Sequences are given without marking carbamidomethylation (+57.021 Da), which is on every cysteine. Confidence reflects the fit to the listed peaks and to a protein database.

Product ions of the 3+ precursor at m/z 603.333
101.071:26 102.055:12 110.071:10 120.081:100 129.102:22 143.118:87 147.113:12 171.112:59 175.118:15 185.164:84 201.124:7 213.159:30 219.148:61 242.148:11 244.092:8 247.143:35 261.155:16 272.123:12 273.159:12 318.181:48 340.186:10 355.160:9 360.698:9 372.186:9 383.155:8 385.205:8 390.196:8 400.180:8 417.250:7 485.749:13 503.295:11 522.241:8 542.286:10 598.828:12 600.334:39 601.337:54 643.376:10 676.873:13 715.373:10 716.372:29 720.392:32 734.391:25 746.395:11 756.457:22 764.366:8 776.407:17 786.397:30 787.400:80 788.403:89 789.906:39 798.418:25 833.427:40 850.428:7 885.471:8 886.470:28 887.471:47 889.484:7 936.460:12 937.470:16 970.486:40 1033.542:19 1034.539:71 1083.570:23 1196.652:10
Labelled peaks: 175.118 = y1, 746.395 = y6, 833.427 = y7, 970.486 = y8, 485.749 = y8++, 1083.570 = y9, 542.286 = y9++, 1196.652 = y10, 598.828 = y10++, 676.873 = y12++, 734.391 = y13++, 798.418 = y14++, 213.159 = b2, 789.906 = y14-NH3++, 185.164 = a2, 272.123 = internal DGV, 385.205 = internal DGVI, 400.180 = internal QDGV, 101.071 = imm Q, 110.071 = imm H
Suggested sequence: VLQDGVILHSQACLVR [confident, 99%]
Formula: C78H134N24O23S
Theoretical neutral mass: 1806.9774 Da
Observed mass: 1806.977 Da
Stretches of unproven order: V1-L2, G5-V6, Q11-V15
Further peaks fit a co-eluting peptide: AVFVADPIENK/2 at m/z 601.82, with 147.113 = y1, 171.112 = b2, 261.155 = y2, 318.181 = b3, 390.196 = y3, 417.250 = b4, 600.334 = y5, 786.397 = y7, 885.471 = y8

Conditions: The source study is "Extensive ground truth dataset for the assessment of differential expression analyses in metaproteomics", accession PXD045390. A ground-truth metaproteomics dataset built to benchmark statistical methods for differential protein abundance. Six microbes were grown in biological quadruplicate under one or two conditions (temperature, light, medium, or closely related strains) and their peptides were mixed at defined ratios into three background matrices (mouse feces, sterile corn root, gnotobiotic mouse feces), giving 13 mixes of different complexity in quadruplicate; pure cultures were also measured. FASP (pure cultures, matrix 1) or S-Trap (matrices 2, 3) lysis and tryptic digestion, C18 desalting; peptides mixed at defined ratios; 1 µg on 75 cm C18 nanoLC, 140 min gradient, Orbitrap Exploris 480 DDA top15. Proteolytic enzyme: trypsin. Fragment spectra were generated by HCD and measured on Orbitrap Exploris 480.